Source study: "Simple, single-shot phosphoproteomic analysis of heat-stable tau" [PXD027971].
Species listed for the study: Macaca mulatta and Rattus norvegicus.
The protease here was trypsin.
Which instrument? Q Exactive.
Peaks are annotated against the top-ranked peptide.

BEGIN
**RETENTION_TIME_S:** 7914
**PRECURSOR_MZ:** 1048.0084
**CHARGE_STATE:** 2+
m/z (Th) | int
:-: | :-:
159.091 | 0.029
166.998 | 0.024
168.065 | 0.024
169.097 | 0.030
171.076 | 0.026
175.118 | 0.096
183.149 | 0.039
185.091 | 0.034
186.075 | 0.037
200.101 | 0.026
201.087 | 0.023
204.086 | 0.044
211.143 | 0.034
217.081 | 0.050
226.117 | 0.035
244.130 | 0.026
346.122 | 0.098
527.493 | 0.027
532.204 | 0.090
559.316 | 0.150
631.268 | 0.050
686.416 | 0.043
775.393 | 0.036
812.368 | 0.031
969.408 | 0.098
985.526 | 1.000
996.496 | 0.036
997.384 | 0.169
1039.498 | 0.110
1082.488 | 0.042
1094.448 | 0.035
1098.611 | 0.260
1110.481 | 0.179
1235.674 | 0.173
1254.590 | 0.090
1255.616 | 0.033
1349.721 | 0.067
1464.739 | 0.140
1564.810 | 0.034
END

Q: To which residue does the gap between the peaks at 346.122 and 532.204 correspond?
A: The residue matching the gap of 186.082 is tryptophan (W), residue mass 186.079.

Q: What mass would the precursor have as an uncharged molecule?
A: (m/z − 1.00728) × 2 = 2094.002 Da.

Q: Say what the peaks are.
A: [(175.118, "y1 +R"), (559.316, "y5"), (775.393, "y7 +TD"), (985.526, "y9 +PL"), (1098.611, "y10 +L"), (1235.674, "y11 +H"), (1349.721, "y12 +N"), (1464.739, "y13 +D"), (217.081, "b2 +SE"), (346.122, "b3 +E"), (532.204, "b4 +W"), (631.268, "b5 +V"), (997.384, "b8 +DNH"), (1110.481, "b9 +L"), (969.408, "a8"), (1082.488, "a9"), (1039.498, "p-NH3 2+"), (183.149, "internal LP-CO"), (201.087, "internal AE"), (211.143, "internal LP"), (159.091, "W immonium")]

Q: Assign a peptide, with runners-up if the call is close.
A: SEEWVDNHLPLTDAELAR [99%]

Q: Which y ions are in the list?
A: y1, y5, y7, y9, y10, y11, y12 and y13.

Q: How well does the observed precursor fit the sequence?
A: The theoretical value, m/z 1048.0082, yields a relative error of +0.2 ppm.

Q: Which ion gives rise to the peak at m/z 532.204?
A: Assignment for m/z 532.204: b4, i.e. the first 4 residues (SEEW), charge 1+.